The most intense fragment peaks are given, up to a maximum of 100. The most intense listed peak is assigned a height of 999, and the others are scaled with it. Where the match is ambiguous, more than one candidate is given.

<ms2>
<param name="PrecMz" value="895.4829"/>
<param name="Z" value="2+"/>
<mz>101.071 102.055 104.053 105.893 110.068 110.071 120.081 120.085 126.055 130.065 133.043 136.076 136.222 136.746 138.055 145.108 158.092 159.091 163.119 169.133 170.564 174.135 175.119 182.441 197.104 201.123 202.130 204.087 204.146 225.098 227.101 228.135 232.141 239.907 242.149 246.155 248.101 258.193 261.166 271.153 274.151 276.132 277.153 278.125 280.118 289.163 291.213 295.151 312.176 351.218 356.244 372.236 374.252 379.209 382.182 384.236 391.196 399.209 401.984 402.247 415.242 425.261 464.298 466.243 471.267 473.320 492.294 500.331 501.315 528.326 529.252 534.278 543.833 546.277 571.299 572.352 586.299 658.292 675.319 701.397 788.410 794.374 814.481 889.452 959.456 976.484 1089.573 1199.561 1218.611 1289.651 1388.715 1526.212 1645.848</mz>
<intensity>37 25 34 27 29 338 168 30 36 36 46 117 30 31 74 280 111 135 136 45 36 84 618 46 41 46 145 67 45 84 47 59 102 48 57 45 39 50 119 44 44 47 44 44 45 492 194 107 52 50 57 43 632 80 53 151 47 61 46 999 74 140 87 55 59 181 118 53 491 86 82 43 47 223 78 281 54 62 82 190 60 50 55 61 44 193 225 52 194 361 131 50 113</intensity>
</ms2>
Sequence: (itraq4)-GSLVAELSTIEFSHR [99%]
Theoretical neutral mass: 1788.9492 Da
Share of listed intensity explained: 69%
From protein: Dynein axonemal intermediate chain 2 (Dnai2, A2AC93)
Measured neutral mass: 1788.951 Da
Ion assignments: 102.055 immonium E | 110.071 immonium H | 120.081 immonium F | 145.108 cleaved tag | 158.092 y1-NH3 | 174.135 a1 | 175.119 y1 | 197.104 int. SH-CO | 201.123 int. SL | 202.130 b1 | 225.098 int. SH | 261.166 a2 | 271.153 b2-H2O | 289.163 b2 | 295.151 y2-NH3 | 312.176 y2 | 374.252 a3 | 382.182 y3-NH3 | 384.236 b3-H2O | 399.209 y3 | 402.247 b3 | 473.320 a4 | 501.315 b4 | 529.252 y4-NH3 | 546.277 y4 | 572.352 b5 | 658.292 y5-NH3 | 675.319 y5 | 701.397 b6 | 788.410 y6 | 814.481 b7 | 889.452 y7 | 959.456 y8-NH3 | 976.484 y8 | 1089.573 y9 | 1218.611 y10 | 1289.651 y11 | 1388.715 y12

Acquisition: This sample is of Mus musculus origin. Pooled sperm proteins reduced with DTT, alkylated with iodoacetamide, trypsin digested overnight, iTRAQ labelled; analysed on a Q Exactive. Recorded for this sample: material: sperm; itraq mix: Cmtm4 knockout and wild type. Cleaved with trypsin. Mass spectrometer: Q Exactive.